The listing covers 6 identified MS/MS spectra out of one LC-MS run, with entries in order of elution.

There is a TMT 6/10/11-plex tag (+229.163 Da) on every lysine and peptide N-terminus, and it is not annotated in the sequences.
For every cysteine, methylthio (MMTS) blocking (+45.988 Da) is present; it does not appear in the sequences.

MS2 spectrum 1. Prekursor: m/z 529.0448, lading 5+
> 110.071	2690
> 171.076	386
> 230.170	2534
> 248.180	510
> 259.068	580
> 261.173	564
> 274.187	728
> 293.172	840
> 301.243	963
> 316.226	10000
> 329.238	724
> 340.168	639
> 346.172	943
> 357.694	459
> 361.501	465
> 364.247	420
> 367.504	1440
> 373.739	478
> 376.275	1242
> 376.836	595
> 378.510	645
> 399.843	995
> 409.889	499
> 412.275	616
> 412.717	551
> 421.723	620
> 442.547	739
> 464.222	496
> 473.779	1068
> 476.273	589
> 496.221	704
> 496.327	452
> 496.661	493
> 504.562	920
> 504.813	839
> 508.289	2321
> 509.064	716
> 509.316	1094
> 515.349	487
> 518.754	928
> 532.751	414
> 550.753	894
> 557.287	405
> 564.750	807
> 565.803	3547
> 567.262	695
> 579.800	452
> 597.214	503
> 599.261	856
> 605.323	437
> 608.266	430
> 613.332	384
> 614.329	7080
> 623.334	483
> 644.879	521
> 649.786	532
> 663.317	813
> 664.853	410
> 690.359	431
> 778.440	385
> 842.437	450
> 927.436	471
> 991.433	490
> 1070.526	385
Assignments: imm H (110.071), tag ion (230.170), a1 (301.243), y3++ (316.226), b1 (329.238), b4++ (357.694), y4++ (373.739), y1 (376.275), b7+++ (376.836), b2-CH4SO (412.275), b5-H2O++ (412.717), b5++ (421.723), y9+++ (442.547), y6++ (473.779), b2 (476.273), b6++ (496.221), y7-H3PO4++ (508.289), y2-NH3 (515.349), b7++ (564.750), y8-H3PO4++ (565.803), b8-H2O++ (599.261), b8++ (608.266), b3 (613.332), y9-H3PO4++ (614.329), b9-H2O++ (649.786), y9++ (663.317), y10-H3PO4++ (664.853), b5-CH4SO (778.440), b5 (842.437), b6-CH4SO (927.436), b6 (991.433)
Rank 1: VM[Oxidation]HTQCHSTPDS[Phospho]AEDVRK
Confidence in the match: 95%
Runners-up: none found
Chemical formula: C99[13C]8H176N29[15N]2O38PS3; Error: -1.0 ppm; Bonds covered: 13 of 17; Measured neutral mass: 2640.188 Da; Order taken from the database: P10-S12, A13-E14, V16-R17

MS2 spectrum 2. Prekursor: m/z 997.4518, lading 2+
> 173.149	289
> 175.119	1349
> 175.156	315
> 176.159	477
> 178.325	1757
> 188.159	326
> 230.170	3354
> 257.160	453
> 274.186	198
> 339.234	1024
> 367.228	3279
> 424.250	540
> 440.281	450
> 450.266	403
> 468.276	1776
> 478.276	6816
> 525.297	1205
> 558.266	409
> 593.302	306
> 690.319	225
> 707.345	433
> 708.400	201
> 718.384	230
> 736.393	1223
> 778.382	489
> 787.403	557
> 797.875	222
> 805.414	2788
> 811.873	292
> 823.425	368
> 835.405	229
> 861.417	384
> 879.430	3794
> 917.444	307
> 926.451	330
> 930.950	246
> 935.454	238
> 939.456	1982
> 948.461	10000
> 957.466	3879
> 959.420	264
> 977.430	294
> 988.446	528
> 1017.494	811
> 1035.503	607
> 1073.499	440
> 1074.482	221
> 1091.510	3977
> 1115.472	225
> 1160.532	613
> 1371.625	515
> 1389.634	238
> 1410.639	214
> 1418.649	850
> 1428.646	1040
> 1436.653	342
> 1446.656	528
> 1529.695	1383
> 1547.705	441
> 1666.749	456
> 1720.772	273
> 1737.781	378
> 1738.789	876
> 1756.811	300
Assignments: y1 (175.119), tag ion (230.170), y2-NH3 (257.160), y2 (274.186), a1 (339.234), b1 (367.228), a2 (440.281), b2-H2O (450.266), b2 (468.276), y4 (478.276), b3 (525.297), y5 (593.302), y6-NH3 (690.319), y6 (707.345), a5 (708.400), b5-H2O (718.384), b5 (736.393), y7 (778.382), b6-H3PO4 (805.414), b14-H3PO4++ (811.873), y8-H2O (861.417), y8 (879.430), precursor-H3PO4++ (948.461), y9-NH3 (977.430), precursor-H2O++ (988.446), b8-H3PO4 (1017.494), y10-H2O (1073.499), y10-NH3 (1074.482), y10 (1091.510), b8 (1115.472), y11-H3PO4 (1160.532), y13-H3PO4 (1371.625), b12-H3PO4 (1418.649), y14-H3PO4 (1428.646), y15-H3PO4 (1529.695)
Rank 1: HTGPNS[Phospho]PDTANDGFVR
Confidence in the match: 99%
Runners-up: none found
Chemical formula: C78[13C]4H126N24[15N]O31P; Error: -0.2 ppm; Bonds covered: 12 of 15; Measured neutral mass: 1992.889 Da; Order taken from the database: P4-N5, P7-D8, G13-F14

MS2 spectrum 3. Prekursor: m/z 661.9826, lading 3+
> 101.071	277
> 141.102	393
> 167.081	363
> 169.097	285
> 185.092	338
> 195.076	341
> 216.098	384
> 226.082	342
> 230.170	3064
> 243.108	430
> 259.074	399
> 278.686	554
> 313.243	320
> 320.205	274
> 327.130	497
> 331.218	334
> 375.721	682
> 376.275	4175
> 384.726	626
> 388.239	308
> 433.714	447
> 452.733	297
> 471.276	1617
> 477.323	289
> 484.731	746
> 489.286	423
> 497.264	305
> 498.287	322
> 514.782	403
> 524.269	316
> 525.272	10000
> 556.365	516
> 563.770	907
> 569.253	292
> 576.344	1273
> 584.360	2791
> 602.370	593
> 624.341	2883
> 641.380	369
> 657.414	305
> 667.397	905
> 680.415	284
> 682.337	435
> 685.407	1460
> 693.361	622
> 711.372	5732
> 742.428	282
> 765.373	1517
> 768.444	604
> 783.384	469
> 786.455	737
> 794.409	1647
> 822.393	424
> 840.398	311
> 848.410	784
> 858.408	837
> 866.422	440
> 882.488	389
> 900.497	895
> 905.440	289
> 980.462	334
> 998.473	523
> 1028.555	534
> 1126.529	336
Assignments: imm Q (101.071), internal-TN (216.098), tag ion (230.170), internal-NQ (243.108), b1 (331.218), y1 (376.275), b2 (388.239), b3-H3PO4 (471.276), y6-H2O++ (484.731), y2 (525.272), b3 (569.253), b4-H3PO4 (584.360), y3 (624.341), b4 (682.337), b5-H3PO4 (685.407), y4-H2O (693.361), y4 (711.372), b5-H2O (765.373), b5 (783.384), b6-H3PO4 (786.455), y5-CH4SO (794.409), y5-H2O (840.398), y5 (858.408), b6-H2O (866.422), b7-H3PO4 (900.497), b7-H2O (980.462), b7 (998.473), b8-H3PO4 (1028.555), b8 (1126.529)
Rank 1: TGT[Phospho]LTTNQM[Oxidation]SVCK
Confidence in the match: 95%
Runners-up: none found
Chemical formula: C72[13C]8H141N18[15N]2O29PS3; Error: -1.1 ppm; Bonds covered: 11 of 12; Measured neutral mass: 1982.926 Da; Order taken from the database: T6-N7

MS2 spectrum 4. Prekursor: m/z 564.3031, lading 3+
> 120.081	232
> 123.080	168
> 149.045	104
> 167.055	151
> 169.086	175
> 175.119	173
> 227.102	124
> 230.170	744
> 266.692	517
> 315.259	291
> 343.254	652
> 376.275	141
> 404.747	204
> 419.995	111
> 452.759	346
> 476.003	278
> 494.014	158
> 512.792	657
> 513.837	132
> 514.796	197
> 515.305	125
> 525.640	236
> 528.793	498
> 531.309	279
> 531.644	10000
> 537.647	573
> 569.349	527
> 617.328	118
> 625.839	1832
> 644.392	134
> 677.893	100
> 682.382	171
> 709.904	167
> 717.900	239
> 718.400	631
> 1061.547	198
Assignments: imm F (120.081), y1 (175.119), internal-PE (227.102), tag ion (230.170), y2++ (266.692), a1 (315.259), b1 (343.254), y4++ (404.747), y6-H3PO4++ (512.792), precursor-H3PO4+++ (531.644), b3 (569.349), y8-H3PO4++ (625.839), y3-NH3 (644.392), b8-H3PO4++ (709.904), b7-H3PO4 (1061.547)
Rank 1: LPEFS[Phospho]FEKR
Confidence in the match: 98%
Runners-up: none found
Chemical formula: C70[13C]8H122N15[15N]2O22P; Error: -1.3 ppm; Bonds covered: 5 of 8; Measured neutral mass: 1689.887 Da; Order taken from the database: P2-E3, F4-S5, F6-E7

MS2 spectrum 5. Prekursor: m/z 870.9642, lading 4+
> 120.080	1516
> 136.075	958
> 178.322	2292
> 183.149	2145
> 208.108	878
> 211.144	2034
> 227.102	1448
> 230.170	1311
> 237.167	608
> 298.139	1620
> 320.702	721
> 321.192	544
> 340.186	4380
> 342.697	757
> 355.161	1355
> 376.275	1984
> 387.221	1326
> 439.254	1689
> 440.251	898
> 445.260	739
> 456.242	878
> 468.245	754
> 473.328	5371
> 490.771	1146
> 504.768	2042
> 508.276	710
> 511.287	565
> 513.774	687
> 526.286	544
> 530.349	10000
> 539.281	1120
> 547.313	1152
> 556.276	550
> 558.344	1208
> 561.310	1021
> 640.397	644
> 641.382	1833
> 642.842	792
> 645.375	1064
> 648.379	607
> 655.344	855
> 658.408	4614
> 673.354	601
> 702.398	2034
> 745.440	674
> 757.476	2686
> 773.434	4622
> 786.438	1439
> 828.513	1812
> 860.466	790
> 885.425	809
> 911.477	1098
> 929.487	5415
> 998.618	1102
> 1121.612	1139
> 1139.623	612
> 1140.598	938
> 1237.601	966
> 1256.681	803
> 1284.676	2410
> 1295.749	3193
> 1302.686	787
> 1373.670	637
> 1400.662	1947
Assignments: imm F (120.080), imm Y (136.075), internal-PL-CO (183.149), internal-PL (211.144), internal-PE (227.102), tag ion (230.170), y2++ (237.167), internal-PEA (298.139), y4-NH3++ (321.192), internal-PLE (340.186), internal-PEAG (355.161), y1 (376.275), internal-PLEV (439.254), b3 (445.260), internal-PEAGL (468.245), y2 (473.328), internal-PLEVS (526.286), y3 (530.349), internal-PEAGLA (539.281), b4 (558.344), y4-H2O (640.397), y4-NH3 (641.382), b5 (645.375), y11++ (648.379), y4 (658.408), internal-PLEVSF (673.354), b6 (702.398), a7 (745.440), y5 (757.476), b7 (773.434), y6 (828.513), b8 (860.466), b9-H3PO4 (929.487), y8 (998.618), b11-H3PO4 (1139.623), b11 (1237.601), y11 (1295.749), b12-H3PO4 (1302.686), b12 (1400.662)
Rank 1: GSALSGASS[Phospho]PLYPLEVSFLPEAGLAVQGPK
Confidence in the match: 98%
Runners-up: none found
Chemical formula: C150[13C]8H253N34[15N]2O49P; Error: -2.4 ppm; Bonds covered: 16 of 29; Measured neutral mass: 3479.828 Da; Order taken from the database: G1-A3, S9-L11, P13-L19, P20-A22, G23-L24

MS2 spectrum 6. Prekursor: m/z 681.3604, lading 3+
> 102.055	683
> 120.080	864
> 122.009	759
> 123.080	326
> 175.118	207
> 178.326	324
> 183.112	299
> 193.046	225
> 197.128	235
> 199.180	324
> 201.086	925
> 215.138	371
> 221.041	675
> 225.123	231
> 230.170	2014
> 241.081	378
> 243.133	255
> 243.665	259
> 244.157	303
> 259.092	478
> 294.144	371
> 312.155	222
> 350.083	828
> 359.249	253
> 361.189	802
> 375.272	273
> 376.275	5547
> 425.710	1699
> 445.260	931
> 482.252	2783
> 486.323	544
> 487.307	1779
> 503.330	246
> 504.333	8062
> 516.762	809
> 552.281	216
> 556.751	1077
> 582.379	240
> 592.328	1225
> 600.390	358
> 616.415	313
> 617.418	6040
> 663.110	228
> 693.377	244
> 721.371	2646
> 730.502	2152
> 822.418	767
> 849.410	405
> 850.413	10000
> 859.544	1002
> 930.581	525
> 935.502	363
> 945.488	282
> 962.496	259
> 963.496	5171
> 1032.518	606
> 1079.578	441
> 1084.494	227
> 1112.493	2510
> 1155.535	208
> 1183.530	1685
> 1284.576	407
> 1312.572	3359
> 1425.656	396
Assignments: imm E (102.055), imm F (120.080), internal-CA-CO (193.046), internal-AE (201.086), internal-EL-CO (215.138), internal-CA (221.041), internal-EL-H2O (225.123), tag ion (230.170), internal-EE-H2O (241.081), internal-EL (243.133), y2-NH3++ (244.157), internal-EE (259.092), internal-CAE (350.083), y1-NH3 (359.249), y1 (376.275), b2 (445.260), y2-H2O (486.323), y2-NH3 (487.307), y2 (504.333), b3 (592.328), y3-NH3 (600.390), y3 (617.418), a4 (693.377), b4 (721.371), y4 (730.502), a5 (822.418), b5 (850.413), y5 (859.544), y6 (930.581), a6 (935.502), b6-H2O (945.488), b6 (963.496), y7 (1079.578), a7 (1084.494), b7 (1112.493), a8 (1155.535), b8 (1183.530), a9 (1284.576), b9 (1312.572), b10 (1425.656)
Rank 1: SQFEELCAELLQK
Confidence in the match: 99%
Runners-up: none found
Chemical formula: C84[13C]8H150N18[15N]2O27S2; Error: -1.8 ppm; Bonds covered: 11 of 12; Measured neutral mass: 2041.059 Da; Order taken from the database: S1-Q2

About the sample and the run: Organism of origin: Mus musculus. The study asks how the natural compound Corylin delays aging in mice, using proteome, phosphoproteome and lysine acetylome profiling of quadriceps, kidney and liver from male and female mice. Young, aged, and aged Corylin-treated mice are compared, with samples multiplexed by TMT 10-plex labeling alongside a pooled reference channel. These runs are the phosphoproteome part. Conditions of this sample: strain: C57BL/6J; material: quadriceps muscle; extract: TiO2 phosphopeptide enrichment (acetyl-lysine flow-through); sex: female; mixed groups: young, aged, aged + Corylin, pooled reference. Digestion was done with trypsin. The measurements were made on Orbitrap Fusion Lumos.